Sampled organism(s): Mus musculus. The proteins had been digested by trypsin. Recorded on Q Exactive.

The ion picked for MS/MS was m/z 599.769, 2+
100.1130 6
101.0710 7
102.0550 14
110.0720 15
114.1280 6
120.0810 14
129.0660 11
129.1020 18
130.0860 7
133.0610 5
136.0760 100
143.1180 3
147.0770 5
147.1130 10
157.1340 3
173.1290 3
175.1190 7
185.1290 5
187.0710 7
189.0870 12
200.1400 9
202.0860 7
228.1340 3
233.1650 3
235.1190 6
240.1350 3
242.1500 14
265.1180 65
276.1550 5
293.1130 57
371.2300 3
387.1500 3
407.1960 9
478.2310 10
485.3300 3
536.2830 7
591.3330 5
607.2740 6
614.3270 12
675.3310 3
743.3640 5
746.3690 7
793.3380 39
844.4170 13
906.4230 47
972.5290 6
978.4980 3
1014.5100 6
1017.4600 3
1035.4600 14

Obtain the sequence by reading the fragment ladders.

The precursor ion (m/z 599.769, charge 2+) has a neutral mass of 1197.523 Da.

The y-ion series, read from the C-terminus, with a start of 19.018 (water plus a proton):
y1 147.1130: +128.0952 = K
y2 276.1550: +129.0420 = E
y3 407.1960: +131.0410 = M
y4 478.2310: +71.0350 = A
y5 607.2740: +129.0430 = E
y? 793.3380: +186.0640 = a gap (could be W, or A + D, or E + G, in either order)
y? 906.4230: +113.0850 = L/I
y? 1035.4600: +129.0370 = E
What remains between the final y ion and the whole peptide (MH+)? 163.07 = Y

Result: YEL[186.0640 Da]EAMEK, incomplete where a mass is shown. Any L could be I.

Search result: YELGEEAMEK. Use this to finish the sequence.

186.0640 = GE (calculated 186.064)
The peptide's calculated mass is 1197.522 Da.

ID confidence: 0.99
Identified fragments: 147.1130 [y1 +K]; 276.1550 [y2 +E]; 407.1960 [y3 +M]; 478.2310 [y4 +A]; 607.2740 [y5 +E]; 793.3380 [y7 +GE]; 906.4230 [y8 +L]; 1035.4600 [y9 +E]; 293.1130 [b2 +YE]; 129.1020 [y1-H2O]; 130.0860 [y1-NH3]; 1017.4600 [y9-H2O]; 265.1180 [a2]; 187.0710 [internal-GE]; 387.1500 [internal-GEEA]; 102.0550 [E immonium]; 136.0760 [Y immonium]